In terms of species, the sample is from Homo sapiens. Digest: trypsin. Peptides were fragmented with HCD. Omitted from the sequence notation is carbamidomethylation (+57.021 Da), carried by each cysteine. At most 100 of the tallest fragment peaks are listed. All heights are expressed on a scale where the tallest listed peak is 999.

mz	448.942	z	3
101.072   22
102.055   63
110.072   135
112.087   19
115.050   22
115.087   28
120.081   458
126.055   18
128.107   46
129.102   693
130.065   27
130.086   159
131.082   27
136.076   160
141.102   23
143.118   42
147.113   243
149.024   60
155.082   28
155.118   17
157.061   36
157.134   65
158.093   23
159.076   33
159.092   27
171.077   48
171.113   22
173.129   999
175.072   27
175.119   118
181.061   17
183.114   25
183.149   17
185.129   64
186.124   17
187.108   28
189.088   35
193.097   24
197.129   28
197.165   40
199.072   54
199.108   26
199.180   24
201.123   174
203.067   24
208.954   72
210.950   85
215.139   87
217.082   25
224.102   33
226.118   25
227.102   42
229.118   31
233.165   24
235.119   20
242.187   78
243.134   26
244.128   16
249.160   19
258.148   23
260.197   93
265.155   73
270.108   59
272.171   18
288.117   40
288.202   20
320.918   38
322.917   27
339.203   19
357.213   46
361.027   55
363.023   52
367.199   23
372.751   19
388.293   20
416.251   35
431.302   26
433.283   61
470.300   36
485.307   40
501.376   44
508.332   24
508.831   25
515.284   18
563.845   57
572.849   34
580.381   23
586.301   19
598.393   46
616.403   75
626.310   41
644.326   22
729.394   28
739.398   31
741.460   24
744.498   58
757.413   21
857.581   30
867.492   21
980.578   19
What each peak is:
ion	m/z
y1 +K	147.113
y2 +I	260.197
y3 +K	388.293
y4 +L	501.376
y5 +D	616.403
y6 +K	744.498
y6^2+	372.751
y7 +L	857.581
y9^2+ +SA	508.332
y10^2+ +E	572.849
b2 +SL	201.123
y1-H2O	129.102
y1-NH3	130.086
y2-H2O	242.187
y5-H2O	598.393
y10-H2O^2+	563.845
b2-H2O	183.114
a2	173.129
int. ESA-H2O	270.108
int. ESA	288.117
int. LKD	357.213
int. LKDL	470.300
int. KDLK	485.307
immonium E	102.055
y9^2+ isotope	508.831
Candidate: SLESALKDLKIK
Probability: 99%
Competing matches: nothing close
Modifications: none
Calculated mass: 1343.8024 Da
Explained intensity: 50%
Source protein: Actin-related protein 2/3 complex subunit 1B (ARPC1B, O15143)
Location: 361-372
Organism: Homo sapiens
Precursor neutral mass: 1343.804 Da